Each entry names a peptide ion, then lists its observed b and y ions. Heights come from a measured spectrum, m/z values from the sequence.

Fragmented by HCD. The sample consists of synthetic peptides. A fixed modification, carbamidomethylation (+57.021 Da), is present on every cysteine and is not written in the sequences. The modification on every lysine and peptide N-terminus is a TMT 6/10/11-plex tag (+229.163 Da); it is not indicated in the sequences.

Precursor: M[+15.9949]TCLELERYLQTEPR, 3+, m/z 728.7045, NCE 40
175.119 26 y1
272.172 100 y2
377.206 1 b1
401.214 2 y3
502.262 5 y4
531.788 5 y8++
630.321 6 y5
638.284 3 b3
652.852 6 y10++
743.405 7 y6
751.368 2 b4
773.915 1 y12++
853.930 12 y13++
880.411 3 b5
904.454 5 y14++
906.468 9 y7

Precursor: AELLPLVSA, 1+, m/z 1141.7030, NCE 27
301.207 2 b1
430.250 7 b2
486.292 7 y5
543.334 24 b3
599.376 2 y6
656.418 100 b4
753.471 3 b5
866.555 12 b6
965.623 22 b7
1052.655 5 b8

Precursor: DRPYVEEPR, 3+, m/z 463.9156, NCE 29
175.119 5 y1
251.153 5 b2++
272.172 59 y2
345.197 2 b1
381.211 1 b4++
401.214 2 y3
430.745 2 b5++
445.224 1 y7++
495.266 18 b6++
501.298 1 b2
523.275 2 y8++
530.257 7 y4
559.788 100 b7++
608.314 3 b8++
629.325 5 y5
792.389 1 y6
889.441 3 y7

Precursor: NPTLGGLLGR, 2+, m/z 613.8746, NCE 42
175.119 47 y1
232.140 11 y2
344.213 100 b1
345.224 15 y3
441.266 6 b2
442.272 3 y9++
458.309 3 y4
515.330 6 y5
542.314 17 b3
572.352 18 y6
655.398 8 b4
685.436 12 y7
712.419 7 b5
769.441 38 b6
786.483 8 y8
882.525 14 b7
883.536 52 y9
995.609 2 b8

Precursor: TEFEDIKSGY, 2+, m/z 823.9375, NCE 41
182.081 2 y1
239.103 1 y2
331.218 17 b1
460.260 29 b2
607.329 13 b3
661.374 4 b7++
683.393 21 y4
733.401 2 b9++
736.371 16 b4
796.477 19 y5
851.398 100 b5
911.504 7 y6
964.482 13 b6
1040.546 5 y7
1187.615 3 y8
1316.657 2 y9

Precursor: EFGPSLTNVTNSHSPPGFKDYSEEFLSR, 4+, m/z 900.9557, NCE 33
175.119 6 y1
359.213 9 b1
506.281 6 b2
522.303 6 y4
563.303 9 b3
634.326 9 y14+++
651.346 3 y5
709.023 3 y16+++
747.387 16 b5
807.410 12 b13++
809.731 9 y19+++
850.926 25 b14++
853.933 6 y12++
860.472 16 b6
902.459 22 y13++
914.450 3 y22+++
950.986 100 y14++
961.519 9 b7
994.502 50 y15++
1030.484 9 y8
1063.031 9 y16++
1075.562 16 b8
1106.547 6 y17++
1142.901 3 b27+++
1163.569 6 y18++
1174.631 9 b9
1214.093 9 y19++
1275.678 3 b10
1476.753 3 b12

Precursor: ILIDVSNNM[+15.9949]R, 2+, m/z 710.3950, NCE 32
175.119 20 y1
322.154 1 y2
343.254 68 b1
456.338 45 b2
569.422 26 b3
637.272 4 y5
684.449 100 b4
736.341 27 y6
783.518 23 b5
851.368 9 y7
870.550 15 b6
964.452 10 y8
984.593 10 b7
1077.536 18 y9
1098.636 10 b8
1245.671 3 b9

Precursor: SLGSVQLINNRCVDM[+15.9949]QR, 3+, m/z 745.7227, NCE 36
175.119 31 y1
303.178 7 y2
317.202 16 b1
430.286 8 b2
450.213 21 y3
487.308 6 b3
565.240 2 y4
574.340 24 b4
673.408 24 b5
706.415 11 b11++
786.430 8 b12++
801.467 41 b6
824.339 3 y6
835.964 6 b13++
893.478 100 b14++
903.441 3 y15++
914.551 21 b7
959.983 3 y16++
966.995 4 b15++
1027.635 8 b8
1031.025 6 b16++
1141.678 3 b9
1255.721 2 b10
1785.948 1 b14

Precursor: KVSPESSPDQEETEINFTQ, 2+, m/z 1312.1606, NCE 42
147.076 23 y1
248.124 28 y2
587.428 100 b1
686.497 42 b2
693.387 63 b9++
757.417 26 b10++
773.529 48 b3
821.938 18 b11++
886.459 10 b12++
999.624 21 b5
1086.656 17 b6
1173.688 24 b7
1385.768 11 b9

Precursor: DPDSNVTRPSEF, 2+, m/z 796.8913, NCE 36
295.129 1 y2
345.197 100 b1
382.161 1 y3
442.250 1 b2
479.214 14 y4
557.277 32 b3
557.788 20 b8++
635.315 1 y5
644.309 3 b4
714.352 9 b11++
736.362 4 y6
758.352 14 b5
835.431 3 y7
857.420 7 b6
949.474 1 y8
958.468 3 b7
1036.506 26 y9
1151.533 1 y10
1248.585 45 y11

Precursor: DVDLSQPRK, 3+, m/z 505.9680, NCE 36
315.218 11 y3++
345.197 14 b1
376.276 25 y1
422.764 4 y5++
444.266 7 b2
479.306 100 y6++
536.819 7 y7++
559.292 86 b3
570.814 4 b8++
586.353 29 y8++
672.377 32 b4
759.409 18 b5
887.467 7 b6

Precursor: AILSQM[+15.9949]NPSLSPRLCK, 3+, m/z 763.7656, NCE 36
301.207 97 b1
376.276 27 y1
414.291 100 b2
451.776 28 y5++
495.292 12 y6++
527.375 69 b3
536.306 20 y2
551.834 15 y7++
595.350 4 y8++
614.407 35 b4
643.876 55 y9++
649.390 24 y3
700.898 33 y10++
774.415 5 y11++
820.953 3 b13++
838.445 5 y12++
881.961 17 y13++
889.501 11 b6
902.544 17 y5
938.503 19 y14++
957.511 3 b15++
989.576 20 y6
995.045 8 y15++
1003.544 15 b7
1102.660 8 y7
1189.693 8 y8
1286.745 44 y9
1400.788 15 y10
1484.798 7 b12
1914.014 5 b15

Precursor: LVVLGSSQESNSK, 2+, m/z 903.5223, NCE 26
343.254 67 b1
376.276 21 y1
442.323 86 b2
463.308 15 y2
541.391 92 b3
577.351 10 y3
633.330 4 y10++
654.475 87 b4
664.383 35 y4
711.497 29 b5
732.399 3 y12++
793.425 18 y5
798.529 20 b6
921.484 13 y6
1008.516 23 y7
1013.619 7 b8
1095.548 27 y8
1142.662 17 b9
1152.569 100 y9
1229.694 5 b10
1265.653 69 y10
1343.737 6 b11
1364.722 51 y11
1430.769 5 b12
1463.790 37 y12